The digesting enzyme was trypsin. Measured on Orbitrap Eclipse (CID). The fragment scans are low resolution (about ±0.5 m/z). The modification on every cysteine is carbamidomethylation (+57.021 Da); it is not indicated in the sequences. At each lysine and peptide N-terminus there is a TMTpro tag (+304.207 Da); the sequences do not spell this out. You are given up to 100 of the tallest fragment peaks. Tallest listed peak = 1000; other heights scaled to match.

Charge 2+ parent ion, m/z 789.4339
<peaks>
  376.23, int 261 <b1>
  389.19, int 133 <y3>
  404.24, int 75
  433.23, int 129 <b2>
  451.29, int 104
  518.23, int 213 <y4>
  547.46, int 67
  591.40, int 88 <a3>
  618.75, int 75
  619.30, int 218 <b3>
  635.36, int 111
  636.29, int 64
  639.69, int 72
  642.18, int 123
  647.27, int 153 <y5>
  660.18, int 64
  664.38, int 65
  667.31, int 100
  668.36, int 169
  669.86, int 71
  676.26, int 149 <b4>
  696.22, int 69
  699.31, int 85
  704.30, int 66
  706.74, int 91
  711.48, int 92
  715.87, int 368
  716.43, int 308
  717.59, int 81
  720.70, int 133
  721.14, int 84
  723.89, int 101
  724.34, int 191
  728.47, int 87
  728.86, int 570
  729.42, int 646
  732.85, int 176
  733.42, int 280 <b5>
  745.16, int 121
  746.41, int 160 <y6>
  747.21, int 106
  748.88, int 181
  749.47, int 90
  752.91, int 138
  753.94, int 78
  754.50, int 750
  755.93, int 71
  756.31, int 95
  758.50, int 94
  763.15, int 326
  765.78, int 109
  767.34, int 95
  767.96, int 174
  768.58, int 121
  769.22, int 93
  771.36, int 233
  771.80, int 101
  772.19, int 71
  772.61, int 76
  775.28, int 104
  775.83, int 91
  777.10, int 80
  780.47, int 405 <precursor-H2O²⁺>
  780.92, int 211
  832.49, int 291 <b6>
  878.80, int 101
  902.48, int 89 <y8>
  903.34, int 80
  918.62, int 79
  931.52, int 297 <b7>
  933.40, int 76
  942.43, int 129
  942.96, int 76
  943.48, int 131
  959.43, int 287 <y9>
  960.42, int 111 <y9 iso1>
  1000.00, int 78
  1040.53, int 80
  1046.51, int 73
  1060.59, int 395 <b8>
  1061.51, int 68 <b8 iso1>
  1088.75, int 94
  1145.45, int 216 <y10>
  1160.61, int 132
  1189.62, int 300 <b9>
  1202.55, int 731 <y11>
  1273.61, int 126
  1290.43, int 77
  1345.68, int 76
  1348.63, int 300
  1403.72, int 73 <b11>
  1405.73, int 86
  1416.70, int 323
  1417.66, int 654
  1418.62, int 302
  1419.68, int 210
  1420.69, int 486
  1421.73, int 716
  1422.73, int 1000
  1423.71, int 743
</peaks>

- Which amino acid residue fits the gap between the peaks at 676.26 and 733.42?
  The step is 57.16; glycine (G) has residue mass 57.02 and matches it.

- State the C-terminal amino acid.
  R, arginine.

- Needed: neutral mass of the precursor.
  Evaluating 2 × (m/z − 1.00728) gives 1576.853 Da.

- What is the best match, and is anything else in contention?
  AGWGGVVEETLR
Confidence: very strong, 99%
Close rivals: -

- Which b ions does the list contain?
  b1, b2, b3, b4, b5, b6, b7, b8, b9 and b11.

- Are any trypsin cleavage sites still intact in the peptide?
  Count: 0.

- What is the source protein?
  Putative cytochrome P450 hydroxylase (KY5_0744, A0A291Q2D2), residues 285 to 296.

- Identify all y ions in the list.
  y3, y4, y5, y6, y8, y9, y10 and y11.